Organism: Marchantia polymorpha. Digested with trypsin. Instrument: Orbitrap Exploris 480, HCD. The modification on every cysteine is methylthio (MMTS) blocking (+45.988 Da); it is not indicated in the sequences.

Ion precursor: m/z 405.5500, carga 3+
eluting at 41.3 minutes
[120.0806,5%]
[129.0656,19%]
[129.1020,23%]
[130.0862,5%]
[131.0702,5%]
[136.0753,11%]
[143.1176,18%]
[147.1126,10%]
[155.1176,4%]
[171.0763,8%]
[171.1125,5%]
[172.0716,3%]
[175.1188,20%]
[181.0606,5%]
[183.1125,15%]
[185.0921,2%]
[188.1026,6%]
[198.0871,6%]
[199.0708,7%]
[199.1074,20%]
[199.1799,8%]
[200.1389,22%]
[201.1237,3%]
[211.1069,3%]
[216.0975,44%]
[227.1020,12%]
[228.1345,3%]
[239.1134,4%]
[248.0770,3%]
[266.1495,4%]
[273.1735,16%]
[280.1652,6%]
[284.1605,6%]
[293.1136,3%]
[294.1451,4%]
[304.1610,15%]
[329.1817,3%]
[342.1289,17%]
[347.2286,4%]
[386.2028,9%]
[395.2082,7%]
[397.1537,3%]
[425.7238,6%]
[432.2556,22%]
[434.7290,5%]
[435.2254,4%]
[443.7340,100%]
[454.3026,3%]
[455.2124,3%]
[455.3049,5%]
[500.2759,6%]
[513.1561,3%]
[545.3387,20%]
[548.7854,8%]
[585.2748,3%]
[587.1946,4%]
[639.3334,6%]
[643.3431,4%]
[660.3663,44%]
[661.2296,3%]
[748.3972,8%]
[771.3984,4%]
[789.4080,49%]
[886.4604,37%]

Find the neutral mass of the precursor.
1213.628 Da, where the mass equals 3 times (m/z − 1.00728).

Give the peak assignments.
  175.12 y1
  304.16 y2
  432.26 y3
  545.34 y4
  273.17 y4^2
  660.37 y5
  789.41 y6
  395.21 y6^2
  886.46 y7
  443.73 y7^2
  500.28 y8^2
  216.10 b2
  329.18 b3
  643.34 y5-NH3
  771.40 y6-H2O
  386.20 y6-H2O^2
  434.73 y7-H2O^2
  435.23 y7-NH3^2
  548.79 y9-NH3^2
  198.09 b2-H2O
  199.07 b2-NH3
  188.10 a2
  199.11 int(PE-CO)
  200.14 int(NL-CO)
  227.10 int(PE)
  228.13 int(NL)
  342.13 int(PED)
  455.21 int(LPED)

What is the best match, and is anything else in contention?
1) TNLPEDLKER (confidence 0.99)

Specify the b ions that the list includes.
b2 and b3.

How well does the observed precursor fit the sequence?
Referenced to the computed m/z of 405.5507, the error is -1.7 ppm.

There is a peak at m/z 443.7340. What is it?
The peak at m/z 443.7340 is assigned to y7^2, which represents the last 7 residues (PEDLKER), charge 2+.